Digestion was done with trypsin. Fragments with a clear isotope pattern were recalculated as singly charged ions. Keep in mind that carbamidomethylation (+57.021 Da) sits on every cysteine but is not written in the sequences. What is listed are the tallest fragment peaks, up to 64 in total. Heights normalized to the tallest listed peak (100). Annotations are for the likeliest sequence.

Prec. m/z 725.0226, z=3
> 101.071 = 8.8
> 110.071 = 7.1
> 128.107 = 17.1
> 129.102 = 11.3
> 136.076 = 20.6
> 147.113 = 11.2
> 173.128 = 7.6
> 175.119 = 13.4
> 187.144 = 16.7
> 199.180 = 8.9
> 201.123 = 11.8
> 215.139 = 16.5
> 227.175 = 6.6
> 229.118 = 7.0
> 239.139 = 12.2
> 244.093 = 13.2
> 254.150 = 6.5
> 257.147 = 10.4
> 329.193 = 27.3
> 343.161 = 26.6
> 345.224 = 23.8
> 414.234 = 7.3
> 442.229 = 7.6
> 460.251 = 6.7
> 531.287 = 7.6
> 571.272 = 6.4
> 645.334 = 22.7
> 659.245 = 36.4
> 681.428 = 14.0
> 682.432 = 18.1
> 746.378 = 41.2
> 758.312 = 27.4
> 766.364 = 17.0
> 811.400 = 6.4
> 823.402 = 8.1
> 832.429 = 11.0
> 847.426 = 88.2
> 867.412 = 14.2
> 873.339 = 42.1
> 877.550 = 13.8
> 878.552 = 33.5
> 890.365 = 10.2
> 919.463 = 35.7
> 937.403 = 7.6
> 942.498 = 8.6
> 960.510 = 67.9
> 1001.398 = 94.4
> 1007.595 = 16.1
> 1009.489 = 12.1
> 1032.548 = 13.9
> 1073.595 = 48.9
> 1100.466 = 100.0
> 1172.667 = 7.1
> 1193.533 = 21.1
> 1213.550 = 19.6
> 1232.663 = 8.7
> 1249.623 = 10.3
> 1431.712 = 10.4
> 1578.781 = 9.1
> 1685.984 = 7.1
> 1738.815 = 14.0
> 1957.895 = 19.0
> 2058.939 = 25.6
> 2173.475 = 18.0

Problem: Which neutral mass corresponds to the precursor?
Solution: 2172.046 Da, the result of (m/z minus 1.00728) times 3.

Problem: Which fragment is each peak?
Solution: y1 +R = 175.12 | y3 +GL = 345.22 | y4 +D = 460.25 | y5 +A = 531.29 | y6 +N = 645.33 | y7 +T = 746.38 | y8 +T = 847.43 | y9 +L = 960.51 | y10 +L = 1073.60 | y11 +V = 1172.67 | b6 = 659.25 | b7 +V = 758.31 | b8 +D = 873.34 | b9 +Q = 1001.40 | b10 +V = 1100.47 | b11 +L = 1213.55 | y9-H2O = 942.50 | y19-H2O++ = 1009.49 | b9-CH4SO = 937.40 | b15-CH4SO = 1578.78 | internal-LT-CO = 187.14 | internal-LL-CO = 199.18 | internal-LT = 215.14 | internal-LL = 227.18 | internal-DQ = 244.09 | internal-VDQ = 343.16 | internal-VDQV = 442.23 | Q immonium = 101.07 | H immonium = 110.07

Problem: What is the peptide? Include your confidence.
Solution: HSETGM[Oxidation]VDQVLLTTNADGLR (confidence 0.99)